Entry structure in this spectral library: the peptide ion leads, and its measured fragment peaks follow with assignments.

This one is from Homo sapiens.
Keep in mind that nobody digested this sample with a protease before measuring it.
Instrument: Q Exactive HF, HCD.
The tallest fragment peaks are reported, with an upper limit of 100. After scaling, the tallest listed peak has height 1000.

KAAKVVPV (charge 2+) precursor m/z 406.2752
(60.045,33)
(70.066,545) imm P
(72.082,149) imm V
(74.061,22)
(84.045,49)
(84.081,458) imm K-NH3
(86.097,166)
(88.040,22)
(101.071,16)
(101.108,29) a1
(102.056,142)
(104.071,17)
(110.072,44)
(115.087,30)
(120.081,211)
(122.081,19)
(127.087,79)
(129.103,351)
(130.086,18)
(132.102,20)
(136.076,24)
(141.066,15)
(147.113,19)
(155.082,142)
(155.118,34)
(159.077,119)
(159.113,72)
(169.134,37)
(173.092,303)
(173.129,46)
(177.102,26)
(183.113,25) b2-NH3
(183.149,31)
(185.092,28)
(187.071,49)
(197.129,25) y2-H2O
(200.140,39) b2
(201.087,146)
(205.098,25)
(213.087,76)
(214.477,26)
(215.139,1000) y2
(231.113,20)
(232.155,17)
(244.154,20)
(249.124,15)
(259.108,16)
(270.109,53)
(271.177,42) b3
(272.484,20)
(276.697,29)
(284.203,14)
(285.211,43)
(288.204,25)
(289.687,14)
(290.695,17) b6-NH3(2+)
(296.669,15)
(298.201,31)
(299.208,32) b6(2+)
(300.119,15)
(302.182,25)
(313.194,21)
(314.208,28) y3
(325.224,56)
(327.239,16) internal-KVV
(333.737,66)
(339.222,18) b7-NH3(2+)
(347.734,35) b7(2+)
(350.714,26)
(352.235,18)
(355.235,19)
(359.696,17)
(369.207,16)
(370.246,65) internal-AAKV
(382.245,18) b4-NH3
(397.762,57) precursor-NH3(2+)
(398.276,44) internal-AKVV
(399.217,49)
(399.272,40) b4
(408.223,174)
(425.262,61)
(427.728,36)
(436.733,179)
(441.318,17)
(463.303,25)
(469.314,96)
(480.330,55) b5-H2O
(481.310,21) b5-NH3
(482.273,23)
(498.340,42) b5
(510.268,27)
(516.326,65)
(538.343,18)
(569.417,28) a6
(579.398,45) b6-H2O
(580.380,32) b6-NH3
(597.409,89) b6
(603.358,81)
(625.379,41)
(718.385,48)
ID confidence: firm, 99%

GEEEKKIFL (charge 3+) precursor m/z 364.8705
(84.045,152) imm E-H2O
(84.082,152) imm K-NH3
(86.097,1000) imm L/I
(96.045,53)
(101.072,22)
(102.056,237) imm E
(110.072,47)
(113.071,21)
(120.081,558) imm F
(124.040,135)
(129.103,334)
(132.102,422) y1
(136.076,43)
(141.066,467)
(142.050,22)
(157.134,37)
(159.077,524) a2
(166.087,55)
(187.072,242) b2
(195.077,31)
(197.129,21)
(197.165,20)
(212.051,52)
(213.087,46)
(226.155,21)
(231.098,88) internal-EE-CO
(231.149,43)
(233.166,55)
(240.135,48)
(241.083,65) internal-EE-H2O
(245.182,20)
(251.151,20)
(257.198,28) internal-KK
(259.093,40) internal-EE
(261.160,36) y2-H2O
(279.171,198) y2
(291.685,32)
(296.676,35)
(300.162,34)
(300.698,36)
(316.115,19) b3
(319.111,24)
(324.727,27) y5(2+)
(328.810,25)
(337.224,20)
(337.855,57)
(343.235,21)
(346.823,23)
(348.936,42)
(353.192,37)
(356.206,44)
(361.198,55)
(366.946,47)
(369.177,20)
(370.205,35)
(370.282,22) internal-KKI
(374.224,35)
(379.216,68)
(380.243,79) y6-H2O(2+)
(387.197,23)
(388.222,45)
(389.250,38) y6(2+)
(393.722,20)
(398.717,23) b7-H2O(2+)
(399.249,47)
(413.250,21)
(420.735,37)
(421.231,22)
(421.761,117)
(429.740,266)
(434.735,28)
(438.747,25)
(443.738,90)
(444.764,339) y7-H2O(2+)
(452.745,34)
(453.769,47) y7(2+)
(458.748,21)
(463.773,27)
(467.256,73)
(486.283,55)
(497.272,57)
(499.328,23) internal-EKKI
(500.283,22)
(509.285,219) y8-H2O(2+)
(517.352,26) internal-KKIF
(518.291,62) y8(2+)
(520.349,51) y4
(592.345,19)
(610.357,78)
(626.316,44)
(628.379,33)
(644.341,34)
(646.395,35)
(648.448,41) y5
(701.348,22) b6
(721.393,23)
(739.403,64)
(757.422,54)
(773.386,20)
(775.435,36)
ID confidence: firm, 99%

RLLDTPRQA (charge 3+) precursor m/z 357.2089
(74.047,19)
(74.061,300) imm T
(75.027,20)
(75.044,52)
(84.045,52) imm Q-NH3
(84.082,83)
(86.097,402) imm L/I
(88.040,90) imm D
(89.265,22)
(90.056,22) y1
(91.058,534)
(92.057,49)
(93.055,96)
(101.071,24) imm Q
(102.055,35)
(110.072,56)
(112.087,35) imm R-NH3
(113.071,21)
(114.055,43)
(116.071,64)
(120.081,81)
(129.103,139)
(132.102,39)
(143.118,23)
(155.082,20)
(157.109,71)
(171.077,46)
(187.071,19)
(189.087,19)
(195.113,21)
(197.128,26)
(199.108,21)
(200.103,24) y2-H2O
(200.619,17)
(201.087,40) y2-NH3
(225.171,30)
(226.119,37)
(226.155,24)
(227.103,19)
(227.624,74) y4-NH3(2+)
(229.119,26)
(236.138,162) y4(2+)
(237.135,38)
(242.198,47) a2
(249.145,18)
(250.188,21)
(253.166,19) b2-NH3
(254.162,113)
(260.197,17)
(262.871,20)
(268.997,31)
(269.979,20)
(270.193,247) b2
(270.975,95)
(277.177,66)
(285.010,265)
(286.010,146)
(286.151,43)
(287.007,1000)
(294.850,27)
(301.154,21)
(303.021,27)
(305.018,119)
(310.177,18)
(312.191,27)
(312.860,68)
(315.848,134)
(324.987,47)
(325.212,33)
(328.855,70)
(329.194,72)
(333.824,19)
(333.859,144)
(341.018,144)
(341.038,36)
(342.998,69)
(345.530,39)
(355.282,75) a3
(359.029,805)
(374.215,93) y3
(375.079,194)
(383.251,17)
(383.277,215) b3
(384.159,19)
(384.198,33)
(395.737,17)
(400.232,45)
(400.304,32)
(417.752,31) b7-H2O(2+)
(426.320,73)
(426.757,40) b7(2+)
(454.241,80) y4-NH3
(471.268,576) y4
(481.277,38) b4-NH3
(490.785,20) b8(2+)
(498.304,623) b4
(537.311,23)
(537.356,52)
(572.314,44) y5
(669.332,22) y6-H2O
ID confidence: firm, 99%

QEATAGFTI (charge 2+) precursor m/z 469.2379
(69.071,32)
(70.066,172)
(72.082,218)
(74.061,584) imm T
(74.063,16)
(84.045,67) imm E-H2O
(84.081,77)
(86.053,24)
(86.097,1000) imm L/I
(86.100,20)
(101.072,83) a1
(102.055,42) imm E
(110.072,31)
(120.081,450) imm F
(129.103,99)
(130.050,16)
(132.102,584) y1
(133.086,18)
(136.076,36)
(141.066,17)
(143.118,51)
(145.097,25) internal-AT-CO
(147.767,16)
(155.082,36) internal-AT-H2O
(157.134,36)
(158.118,15)
(169.134,15)
(169.142,15)
(171.113,27)
(173.092,44) internal-AT
(173.129,44)
(177.102,21) internal-GF-CO
(185.092,17)
(185.128,17)
(187.108,46)
(187.145,95)
(195.077,29)
(195.113,15)
(197.128,16)
(199.181,64)
(200.103,28)
(201.087,25) internal-EA
(201.123,33)
(205.097,34) internal-GF
(207.043,17)
(212.103,26)
(213.087,42)
(215.139,91) y2-H2O
(219.134,99)
(221.129,31) internal-FT-CO
(227.102,18)
(227.176,23)
(229.118,20)
(230.114,53) a2
(233.150,312) y2
(240.098,37) b2-H2O
(241.082,53) b2-NH3
(243.134,18)
(249.124,48) internal-FT
(258.109,72) b2
(266.113,17)
(276.135,19) internal-AGF
(279.631,20)
(284.124,40)
(288.135,19) internal-GFT-H2O
(292.133,15)
(301.151,23) a3
(302.178,63)
(306.144,26) internal-GFT
(311.136,29) b3-H2O
(312.119,36) b3-NH3
(329.145,44) b3
(337.213,18)
(354.238,17)
(355.161,24)
(362.207,53) y3-H2O
(371.680,26)
(377.183,27) internal-TAGF
(394.172,21)
(394.682,31)
(395.156,45)
(412.183,36) b4-H2O
(413.168,58) b4-NH3
(419.227,39) y4-H2O
(428.223,40)
(451.225,77)
(451.330,20)
(466.194,43)
(483.220,23) b5-H2O
(486.880,67)
(488.213,20)
(490.270,32) y5-H2O
(523.218,20)
(524.218,21)
(540.243,86) b6-H2O
(541.228,41) b6-NH3
(558.253,45) b6
(687.309,49) b7-H2O
(705.321,24) b7
(765.967,16)
ID confidence: firm, 99%